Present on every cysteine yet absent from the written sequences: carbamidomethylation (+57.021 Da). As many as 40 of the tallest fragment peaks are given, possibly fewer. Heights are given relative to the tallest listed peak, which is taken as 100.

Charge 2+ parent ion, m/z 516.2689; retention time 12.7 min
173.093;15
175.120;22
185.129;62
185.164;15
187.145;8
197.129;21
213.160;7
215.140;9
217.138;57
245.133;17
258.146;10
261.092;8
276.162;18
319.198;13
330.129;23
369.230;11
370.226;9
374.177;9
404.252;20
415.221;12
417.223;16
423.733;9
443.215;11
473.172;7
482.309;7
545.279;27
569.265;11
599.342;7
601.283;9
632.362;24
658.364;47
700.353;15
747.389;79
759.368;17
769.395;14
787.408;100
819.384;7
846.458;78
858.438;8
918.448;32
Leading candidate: LMELQNQR - confident
Chemical formula: C42H74N14O14S | Theoretical neutral mass: 1030.5230 Da | Precursor error: +0.3 ppm | Matched intensity: 38% | Neutral mass: 1030.523 Da
Peak labels: {"y6": 787.408, "a2": 217.138, "y5": 658.364, "y7": 918.448, "y4": 545.279, "y1": 175.120, "b2": 245.133, "y3": 417.223, "y6-18": 769.395, "b3": 374.177}

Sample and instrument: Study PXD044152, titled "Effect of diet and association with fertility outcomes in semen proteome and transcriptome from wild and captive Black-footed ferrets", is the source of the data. The sample was taken from Mustela nigripes. Conditions of this sample: material: semen (pooled by diet group); method: C18 nanoLC 60 min, Orbitrap Exploris 480, data-dependent acquisition. Protease: trypsin.